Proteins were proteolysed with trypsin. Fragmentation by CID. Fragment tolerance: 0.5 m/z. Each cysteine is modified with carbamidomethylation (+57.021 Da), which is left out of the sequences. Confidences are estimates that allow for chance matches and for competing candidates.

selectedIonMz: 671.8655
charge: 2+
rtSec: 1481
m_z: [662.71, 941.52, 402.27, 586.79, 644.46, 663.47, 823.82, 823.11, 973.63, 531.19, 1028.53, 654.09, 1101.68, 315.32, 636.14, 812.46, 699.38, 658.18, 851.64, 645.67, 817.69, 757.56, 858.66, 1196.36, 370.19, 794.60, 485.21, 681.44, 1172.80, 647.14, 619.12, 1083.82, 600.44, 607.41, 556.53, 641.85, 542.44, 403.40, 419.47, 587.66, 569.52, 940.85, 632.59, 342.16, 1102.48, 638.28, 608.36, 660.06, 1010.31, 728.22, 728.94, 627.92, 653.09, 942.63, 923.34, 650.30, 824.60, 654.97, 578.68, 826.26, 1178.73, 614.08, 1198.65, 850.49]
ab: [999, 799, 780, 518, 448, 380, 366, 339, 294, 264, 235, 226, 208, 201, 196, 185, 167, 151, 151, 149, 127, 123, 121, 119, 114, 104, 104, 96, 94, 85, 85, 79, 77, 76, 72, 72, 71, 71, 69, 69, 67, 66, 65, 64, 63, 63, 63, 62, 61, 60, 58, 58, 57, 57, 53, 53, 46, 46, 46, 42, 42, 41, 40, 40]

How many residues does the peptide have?
Its length is 14 residues.

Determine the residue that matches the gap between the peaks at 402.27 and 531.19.
The gap is 128.92, which matches glutamate (E), residue mass 129.04.

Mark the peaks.
315.32 (y3 +PAK); 402.27 (y4 +S); 531.19 (y5 +E); 644.46 (y6 +I); 757.56 (y7 +L); 858.66 (y8 +T); 973.63 (y9 +D); 1101.68 (y11 +GA); 1172.80 (y12 +A); 586.79 (y12(2+)); 370.19 (b5); 485.21 (b6 +D); 699.38 (b8 +TL); 812.46 (b9 +I); 941.52 (b10 +E); 1028.53 (b11 +S); 681.44 (b8-H2O); 794.60 (b9-H2O); 1178.73 (b13-H2O); 342.16 (a5); 662.71 (prec-H2O(2+)); 403.40 (y4 isotope); 942.63 (b10 isotope); 1102.48 (y11 isotope)

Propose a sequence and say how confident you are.
AVAGADTLIESPAK
Estimated probability: 99%

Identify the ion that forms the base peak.
m/z 662.71 is identified as prec-H2O(2+), representing the whole peptide after loss of water.

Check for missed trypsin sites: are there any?
No.

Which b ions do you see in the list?
b5, b6, b8, b9, b10 and b11.

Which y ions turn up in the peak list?
y3, y4, y5, y6, y7, y8, y9, y11 and y12.